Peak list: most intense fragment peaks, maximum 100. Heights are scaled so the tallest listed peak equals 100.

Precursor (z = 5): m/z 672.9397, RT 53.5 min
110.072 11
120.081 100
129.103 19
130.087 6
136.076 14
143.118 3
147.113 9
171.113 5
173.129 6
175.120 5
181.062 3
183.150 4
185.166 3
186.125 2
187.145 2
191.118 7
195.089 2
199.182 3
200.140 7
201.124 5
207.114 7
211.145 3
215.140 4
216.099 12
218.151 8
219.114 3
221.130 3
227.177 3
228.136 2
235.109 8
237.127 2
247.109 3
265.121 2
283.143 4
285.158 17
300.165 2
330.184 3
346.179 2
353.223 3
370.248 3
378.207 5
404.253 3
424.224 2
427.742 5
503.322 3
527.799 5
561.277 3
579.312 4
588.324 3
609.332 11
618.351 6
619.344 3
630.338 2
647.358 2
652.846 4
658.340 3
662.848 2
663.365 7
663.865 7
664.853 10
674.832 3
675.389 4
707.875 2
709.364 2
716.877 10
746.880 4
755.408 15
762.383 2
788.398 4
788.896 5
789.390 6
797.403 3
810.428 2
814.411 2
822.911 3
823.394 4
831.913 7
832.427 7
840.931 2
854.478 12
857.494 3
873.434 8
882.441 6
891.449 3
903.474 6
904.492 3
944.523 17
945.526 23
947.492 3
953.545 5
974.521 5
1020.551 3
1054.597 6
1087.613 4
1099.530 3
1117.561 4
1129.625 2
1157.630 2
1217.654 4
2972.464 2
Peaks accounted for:
mz,ion
147.113,y1 +K
218.151,y2 +A
404.253,y4 +SV
503.322,y5 +V
618.351,y6 +D
755.408,y7 +H
378.207,y7++
854.478,y8 +V
427.742,y8++
953.545,y9 +V
1054.597,y10 +T
527.799,y10++
1217.654,y11 +Y
609.332,y11++
716.877,y13++ +SQ
840.931,y15++ +TF
235.109,b2 +FS
647.358,b6
857.494,b8 +PI
1020.551,b9 +Y
1157.630,b10 +H
579.312,b10++
652.846,b11++ +F
746.880,b13++ +MG
797.403,b14++ +T
891.449,b16++ +ST
129.103,y1-H2O
130.087,y1-NH3
200.140,y2-H2O
201.124,y2-NH3
664.853,y12-NH3++
707.875,y13-H2O++
832.427,y15-NH3++
330.184,b3-H2O
709.364,b12-H2O++
788.398,b14-H2O++
788.896,b14-NH3++
831.913,b15-H2O++
882.441,b16-H2O++
207.114,a2
1129.625,a10
143.118,internal VA-CO
171.113,internal VA
183.150,internal PI-CO
186.125,internal GK
211.145,internal PI
216.099,internal SQ
228.136,internal IN
237.127,internal YT-CO
247.109,internal YT-H2O
265.121,internal YT
285.158,internal ING
658.340,internal PIYHF
110.072,immonium H
120.081,immonium F
136.076,immonium Y
Best hit: FSINGKPIYHFMGTSTFSQYTVVHDVSVAK (confident)
Error: -0.8 ppm | Intensity explained: 69% | Backbone bonds with an ion: 21 of 29 | Neutral mass: 3359.662 Da | Residues the ladder does not order: F1-S2, I3-K6, P7-I8, M12-G13, S18-Q19, S27-V28

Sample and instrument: Protein cleavage by trypsin. Method used for fragmentation: HCD.